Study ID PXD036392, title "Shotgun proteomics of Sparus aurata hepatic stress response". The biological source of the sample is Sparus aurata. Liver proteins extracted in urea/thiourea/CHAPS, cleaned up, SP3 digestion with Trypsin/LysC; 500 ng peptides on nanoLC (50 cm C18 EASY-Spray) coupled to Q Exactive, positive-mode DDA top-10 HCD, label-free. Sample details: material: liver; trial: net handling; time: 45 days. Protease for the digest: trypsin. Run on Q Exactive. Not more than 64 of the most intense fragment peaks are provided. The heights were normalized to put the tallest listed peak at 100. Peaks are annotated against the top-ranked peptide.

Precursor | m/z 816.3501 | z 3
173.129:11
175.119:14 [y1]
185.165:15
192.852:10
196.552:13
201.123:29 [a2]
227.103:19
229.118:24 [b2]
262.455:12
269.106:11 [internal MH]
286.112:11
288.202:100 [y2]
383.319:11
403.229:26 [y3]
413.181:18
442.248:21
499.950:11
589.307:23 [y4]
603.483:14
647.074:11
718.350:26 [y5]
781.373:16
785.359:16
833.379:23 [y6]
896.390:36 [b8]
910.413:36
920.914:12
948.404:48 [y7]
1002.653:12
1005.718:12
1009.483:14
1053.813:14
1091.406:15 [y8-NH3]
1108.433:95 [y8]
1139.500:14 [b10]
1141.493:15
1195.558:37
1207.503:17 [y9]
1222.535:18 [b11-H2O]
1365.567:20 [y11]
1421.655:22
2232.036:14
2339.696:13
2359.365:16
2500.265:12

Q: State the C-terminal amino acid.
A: Arginine, symbol R.

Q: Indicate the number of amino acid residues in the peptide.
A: 20 residues.

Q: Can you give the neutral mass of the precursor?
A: 2446.028 Da [(m/z − 1.00728) × 3].

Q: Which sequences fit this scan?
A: VEVMHDGQWGTVC[Carbamidomethyl]DDEWDLR
Posterior probability: 0.99